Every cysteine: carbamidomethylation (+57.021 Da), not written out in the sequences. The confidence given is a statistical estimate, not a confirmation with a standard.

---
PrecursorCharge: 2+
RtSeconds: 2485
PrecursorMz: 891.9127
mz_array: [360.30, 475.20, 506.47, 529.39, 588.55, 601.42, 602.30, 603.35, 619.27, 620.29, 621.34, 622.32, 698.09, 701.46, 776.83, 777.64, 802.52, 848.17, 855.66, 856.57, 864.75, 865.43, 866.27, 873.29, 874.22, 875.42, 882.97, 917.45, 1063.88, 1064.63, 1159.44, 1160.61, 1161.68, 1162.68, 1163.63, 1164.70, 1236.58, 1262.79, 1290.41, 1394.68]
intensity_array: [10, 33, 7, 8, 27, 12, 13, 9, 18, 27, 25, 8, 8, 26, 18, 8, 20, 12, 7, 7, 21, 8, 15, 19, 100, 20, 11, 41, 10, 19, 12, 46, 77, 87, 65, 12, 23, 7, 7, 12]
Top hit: ETSAGTGDFN[Deamidated]TLLDNAR (prob. 99%)
PTMs: deamidation on N10
Error: +2.3 ppm
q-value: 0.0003
Neutral mass: 1781.811 Da
Stretches of unproven order: E1-T2, S3-A4, G5-T6, G7-D8, N15-R17
Labelled peaks: y8+ = 917.45 | y4+ = 475.20 | y5+ = 588.55 | y6+ = 701.46 | y11+ = 1236.58 | y7+ = 802.52 | y9+ = 1064.63 | y15++ = 776.83 | y11++ = 619.27 | b9+ = 866.27 | y13+ = 1394.68 | precursor-H2O++ = 882.97 | y3+ = 360.30 | b6-H2O+ = 529.39 | y13++ = 698.09 | b13-H2O+ = 1290.41

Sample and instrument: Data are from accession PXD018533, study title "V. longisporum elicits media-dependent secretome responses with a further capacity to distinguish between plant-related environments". Sample organism: Verticillium longisporum. Proteins were cut into peptides with trypsin. Tandem mass spectra were obtained on LTQ Orbitrap Velos by means of CID fragmentation. MS2 resolution: low (0.5 m/z tolerance).